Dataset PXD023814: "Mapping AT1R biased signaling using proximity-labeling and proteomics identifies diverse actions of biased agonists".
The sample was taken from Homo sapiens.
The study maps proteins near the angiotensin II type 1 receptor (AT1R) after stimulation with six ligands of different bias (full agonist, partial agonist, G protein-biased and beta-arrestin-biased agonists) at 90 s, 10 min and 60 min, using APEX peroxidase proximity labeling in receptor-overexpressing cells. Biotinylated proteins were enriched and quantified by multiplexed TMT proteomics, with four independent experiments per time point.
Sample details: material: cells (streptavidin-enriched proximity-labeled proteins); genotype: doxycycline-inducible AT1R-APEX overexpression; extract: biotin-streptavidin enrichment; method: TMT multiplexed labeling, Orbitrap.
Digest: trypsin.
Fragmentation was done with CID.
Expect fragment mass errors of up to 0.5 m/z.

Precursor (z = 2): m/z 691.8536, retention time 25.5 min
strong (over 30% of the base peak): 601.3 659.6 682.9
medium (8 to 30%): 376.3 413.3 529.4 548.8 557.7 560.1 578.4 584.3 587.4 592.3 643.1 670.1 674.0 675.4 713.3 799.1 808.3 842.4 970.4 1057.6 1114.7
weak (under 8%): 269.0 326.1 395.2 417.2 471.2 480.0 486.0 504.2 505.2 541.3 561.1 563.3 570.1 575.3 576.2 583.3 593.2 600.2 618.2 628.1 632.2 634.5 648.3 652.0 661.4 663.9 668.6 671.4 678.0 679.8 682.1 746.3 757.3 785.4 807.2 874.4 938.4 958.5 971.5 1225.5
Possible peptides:
1. [+229.1629]-QIIEEQSGSY: very high
Mods: a TMT 6/10/11-plex tag on the N-terminus | Molecular formula: C57[13C]4H96N13[15N]O22 | Bonds covered: 7 of 9 | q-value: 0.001 | Protein: Disks large homolog 1 (DLG1, Q12959) | Residues: 886-895 | Protein's organism: Homo sapiens | Neutral mass: 1381.693 Da | Specificity: one end was not made by the enzyme
Identified fragments: 269.0 -> y2; 326.1 -> y3; 413.3 -> y4; 541.3 -> y5; 670.1 -> y6; 799.1 -> y7; 471.2 -> b2; 584.3 -> b3; 713.3 -> b4; 842.4 -> b5; 970.4 -> b6; 1057.6 -> b7; 1114.7 -> b8; 395.2 -> y4-H2O; 652.0 -> y6-H2O; 682.9 -> precursor-H2O^2; 971.5 -> b6+i